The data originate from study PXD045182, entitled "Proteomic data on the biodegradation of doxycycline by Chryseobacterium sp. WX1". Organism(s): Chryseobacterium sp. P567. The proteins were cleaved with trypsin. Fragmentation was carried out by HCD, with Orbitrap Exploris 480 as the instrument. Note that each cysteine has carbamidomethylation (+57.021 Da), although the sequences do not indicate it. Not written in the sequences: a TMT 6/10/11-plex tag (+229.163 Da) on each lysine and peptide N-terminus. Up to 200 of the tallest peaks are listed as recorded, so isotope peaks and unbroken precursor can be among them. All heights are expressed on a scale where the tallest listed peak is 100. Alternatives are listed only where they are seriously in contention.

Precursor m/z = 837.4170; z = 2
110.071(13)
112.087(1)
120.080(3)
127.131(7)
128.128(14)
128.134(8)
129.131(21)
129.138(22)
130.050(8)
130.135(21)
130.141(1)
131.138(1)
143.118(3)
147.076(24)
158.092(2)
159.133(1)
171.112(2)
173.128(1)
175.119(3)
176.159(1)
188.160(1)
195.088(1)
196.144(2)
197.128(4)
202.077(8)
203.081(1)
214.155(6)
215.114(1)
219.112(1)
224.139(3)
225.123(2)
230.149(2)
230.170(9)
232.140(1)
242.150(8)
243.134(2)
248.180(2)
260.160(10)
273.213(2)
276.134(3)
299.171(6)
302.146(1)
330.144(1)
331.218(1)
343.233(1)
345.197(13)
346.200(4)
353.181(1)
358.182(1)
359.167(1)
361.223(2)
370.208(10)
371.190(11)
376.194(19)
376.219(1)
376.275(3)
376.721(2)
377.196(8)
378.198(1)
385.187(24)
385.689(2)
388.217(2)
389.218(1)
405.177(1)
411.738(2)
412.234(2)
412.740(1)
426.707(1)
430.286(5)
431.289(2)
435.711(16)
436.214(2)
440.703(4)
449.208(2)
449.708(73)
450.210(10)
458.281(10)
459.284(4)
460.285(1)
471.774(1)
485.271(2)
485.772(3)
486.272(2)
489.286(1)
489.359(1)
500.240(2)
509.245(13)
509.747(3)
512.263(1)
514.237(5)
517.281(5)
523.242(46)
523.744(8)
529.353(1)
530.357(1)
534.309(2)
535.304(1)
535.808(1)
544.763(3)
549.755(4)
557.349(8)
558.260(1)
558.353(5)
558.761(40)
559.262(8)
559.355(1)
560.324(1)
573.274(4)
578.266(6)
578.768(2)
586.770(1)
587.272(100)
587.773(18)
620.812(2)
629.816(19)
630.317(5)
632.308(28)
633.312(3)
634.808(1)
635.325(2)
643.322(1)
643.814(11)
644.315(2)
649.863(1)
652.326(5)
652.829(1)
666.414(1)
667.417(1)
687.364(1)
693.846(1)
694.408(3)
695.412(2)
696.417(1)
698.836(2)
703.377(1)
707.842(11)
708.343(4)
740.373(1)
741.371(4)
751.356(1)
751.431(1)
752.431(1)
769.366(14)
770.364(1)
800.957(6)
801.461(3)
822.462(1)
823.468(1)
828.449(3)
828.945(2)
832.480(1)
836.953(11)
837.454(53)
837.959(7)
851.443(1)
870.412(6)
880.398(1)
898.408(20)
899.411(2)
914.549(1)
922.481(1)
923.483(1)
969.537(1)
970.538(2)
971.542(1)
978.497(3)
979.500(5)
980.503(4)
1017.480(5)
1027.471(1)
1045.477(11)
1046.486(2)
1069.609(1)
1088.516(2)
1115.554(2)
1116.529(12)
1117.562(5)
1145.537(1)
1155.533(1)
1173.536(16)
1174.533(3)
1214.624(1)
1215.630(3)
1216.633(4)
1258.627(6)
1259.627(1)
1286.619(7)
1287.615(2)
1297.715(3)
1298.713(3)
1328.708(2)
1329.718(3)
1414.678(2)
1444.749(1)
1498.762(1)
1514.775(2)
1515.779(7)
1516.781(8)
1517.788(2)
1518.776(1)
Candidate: TGEDHEFAGIQLQ (confidence 0.98)
Precursor error: -3.9 ppm | Share of listed intensity explained: 60% | Cleavages seen: 11 of 12 | Precursor neutral mass: 1672.819 Da | Stretches of unproven order: G2-E3
Assigned peaks: [(587.272, "b9++"), (449.708, "b6++"), (523.242, "b7++"), (558.761, "b8++"), (632.308, "b4+"), (147.076, "y1+"), (129.138, "reporter ion"), (129.131, "reporter ion"), (130.135, "reporter ion"), (898.408, "b6+"), (587.773, "b9++ iso1"), (1173.536, "b9+"), (769.366, "b5+"), (128.128, "reporter ion"), (110.071, "Imm-H"), (1045.477, "b7+"), (371.190, "y3-NH3+"), (707.842, "b11++"), (643.814, "b10++"), (450.210, "b6++ iso1"), (260.160, "y2+"), (370.208, "y3-H2O+"), (230.170, "intact tag"), (128.134, "reporter ion"), (559.262, "b8++ iso1"), (523.744, "b7++ iso1"), (242.150, "y2-H2O+"), (1286.619, "b10+"), (127.131, "reporter ion"), (870.412, "a6+"), (1258.627, "a10+"), (578.266, "b9-H2O++"), (299.171, "int(GIQ)"), (517.281, "b3+"), (514.237, "b7-H2O++"), (1017.480, "a7+"), (440.703, "b6-H2O++"), (741.371, "a5+"), (549.755, "b8-H2O++"), (708.343, "b11++ iso1"), (143.118, "int(GI-CO)"), (276.134, "int(FAG)"), (1174.533, "b9+ iso1"), (120.080, "Imm-F"), (633.312, "b4+ iso1"), (1414.678, "b11+"), (171.112, "int(GI)"), (899.411, "b6+ iso1"), (1046.486, "b7+ iso1"), (698.836, "b11-H2O++"), (644.315, "b10++ iso1"), (388.217, "y3+"), (243.134, "y2-NH3+"), (1287.615, "b10+ iso1"), (578.768, "b9-H2O++ iso1"), (770.364, "b5+ iso1"), (131.138, "reporter ion"), (389.218, "int(FAGI)"), (634.808, "b10-H2O++"), (1259.627, "a10+ iso1"), (489.286, "a3+"), (1155.533, "b9-H2O+"), (331.218, "b1+"), (1027.471, "b7-H2O+"), (219.112, "int(FA)"), (130.141, "reporter ion"), (880.398, "b6-H2O+"), (751.356, "b5-H2O+"), (1145.537, "a9+"), (405.177, "int(EFAG)")]